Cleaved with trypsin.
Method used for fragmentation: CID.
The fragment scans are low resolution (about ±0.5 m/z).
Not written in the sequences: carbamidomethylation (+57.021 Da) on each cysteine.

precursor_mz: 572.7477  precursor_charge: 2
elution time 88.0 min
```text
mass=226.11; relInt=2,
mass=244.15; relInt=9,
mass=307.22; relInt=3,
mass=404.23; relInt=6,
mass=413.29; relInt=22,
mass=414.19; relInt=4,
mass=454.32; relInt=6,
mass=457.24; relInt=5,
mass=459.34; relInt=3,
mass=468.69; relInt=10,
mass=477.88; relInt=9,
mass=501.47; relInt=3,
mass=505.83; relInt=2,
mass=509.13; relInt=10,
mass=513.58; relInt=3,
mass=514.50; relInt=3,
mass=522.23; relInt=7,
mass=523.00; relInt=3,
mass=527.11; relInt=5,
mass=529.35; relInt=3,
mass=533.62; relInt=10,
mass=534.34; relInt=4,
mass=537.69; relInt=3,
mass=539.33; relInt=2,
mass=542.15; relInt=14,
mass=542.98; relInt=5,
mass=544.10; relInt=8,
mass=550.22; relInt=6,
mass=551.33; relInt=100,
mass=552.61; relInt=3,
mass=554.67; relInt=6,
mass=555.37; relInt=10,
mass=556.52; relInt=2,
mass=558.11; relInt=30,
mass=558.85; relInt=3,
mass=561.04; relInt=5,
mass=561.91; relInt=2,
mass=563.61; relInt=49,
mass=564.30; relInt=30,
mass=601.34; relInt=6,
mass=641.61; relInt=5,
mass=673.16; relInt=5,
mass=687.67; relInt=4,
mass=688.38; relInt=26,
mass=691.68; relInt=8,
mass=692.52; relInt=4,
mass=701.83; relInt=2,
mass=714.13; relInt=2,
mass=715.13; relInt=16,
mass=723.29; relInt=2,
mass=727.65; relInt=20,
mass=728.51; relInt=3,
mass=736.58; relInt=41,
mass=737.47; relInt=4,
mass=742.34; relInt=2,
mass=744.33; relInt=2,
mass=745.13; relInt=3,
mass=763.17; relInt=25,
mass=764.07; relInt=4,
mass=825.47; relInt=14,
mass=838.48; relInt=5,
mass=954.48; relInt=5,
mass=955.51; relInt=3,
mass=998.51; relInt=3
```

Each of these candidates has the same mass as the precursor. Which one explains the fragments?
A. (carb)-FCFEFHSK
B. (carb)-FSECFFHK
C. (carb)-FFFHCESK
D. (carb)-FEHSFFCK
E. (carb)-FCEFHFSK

Answer: D
In terms of matched b and y ions, the counts are 3 for A, 4 for B, 5 for C, 13 for D and 4 for E.

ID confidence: highly likely
Annotated peaks: 307.22 y2; 413.29 y6++; 454.32 y3; 457.24 b3; 468.69 y7-H2O++; 477.88 y7++; 563.61 parent-H2O++; 601.34 y4; 688.38 y5; 825.47 y6; 838.48 b6; 954.48 y7; 955.51 y7 M+1; 998.51 b7